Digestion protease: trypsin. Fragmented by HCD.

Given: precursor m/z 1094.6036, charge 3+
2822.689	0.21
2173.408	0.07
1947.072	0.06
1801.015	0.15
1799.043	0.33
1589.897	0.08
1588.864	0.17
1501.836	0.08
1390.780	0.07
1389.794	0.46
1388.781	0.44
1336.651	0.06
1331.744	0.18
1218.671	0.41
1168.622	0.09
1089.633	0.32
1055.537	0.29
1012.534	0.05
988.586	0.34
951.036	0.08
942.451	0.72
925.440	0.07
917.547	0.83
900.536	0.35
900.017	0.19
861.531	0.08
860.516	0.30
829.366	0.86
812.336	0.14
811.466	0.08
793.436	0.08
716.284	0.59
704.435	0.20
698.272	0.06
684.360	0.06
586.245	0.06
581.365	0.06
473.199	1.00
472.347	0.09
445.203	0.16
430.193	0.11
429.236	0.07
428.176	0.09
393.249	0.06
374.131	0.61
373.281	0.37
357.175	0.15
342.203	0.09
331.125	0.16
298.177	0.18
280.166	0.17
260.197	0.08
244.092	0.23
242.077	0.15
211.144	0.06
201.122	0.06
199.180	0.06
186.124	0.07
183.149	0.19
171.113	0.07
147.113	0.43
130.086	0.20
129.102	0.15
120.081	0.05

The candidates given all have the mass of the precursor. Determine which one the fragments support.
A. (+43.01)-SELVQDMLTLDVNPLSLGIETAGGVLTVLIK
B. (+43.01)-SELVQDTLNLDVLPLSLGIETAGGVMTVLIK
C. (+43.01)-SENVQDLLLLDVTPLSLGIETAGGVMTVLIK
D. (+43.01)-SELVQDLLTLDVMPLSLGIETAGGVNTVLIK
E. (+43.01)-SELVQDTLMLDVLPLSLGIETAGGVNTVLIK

(C)
Match counts for b and y ions: 4 for A, 15 for B, 21 for C, 5 for D and 5 for E.

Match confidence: confident
Peak labels: 129.102: y1-H2O; 130.086: y1-NH3; 147.113: y1; 171.113: int. LG; 183.149: int. PL-CO; 201.122: int. VT; 211.144: int. PL; 242.077: b2-H2O; 244.092: int. EN; 260.197: y2; 280.166: int. VTP-H2O; 298.177: int. VTP; 342.203: int. DLL; 357.175: int. QDL; 373.281: y3; 374.131: b3; 393.249: y7-H2O²⁺; 429.236: int. LDVT; 445.203: a4; 472.347: y4; 473.199: b4; 581.365: int. PLSLGI; 698.272: b6-H2O; 704.435: y6; 716.284: b6; 812.336: b7-NH3; 829.366: b7; 860.516: y8; 900.017: y18²⁺; 917.547: y9; 942.451: b8; 988.586: y10; 1055.537: b9; 1089.633: y11; 1168.622: b10; 1218.671: y12; 1331.744: y13; 1388.781: y14; 1389.794: y14 13C; 1799.043: y18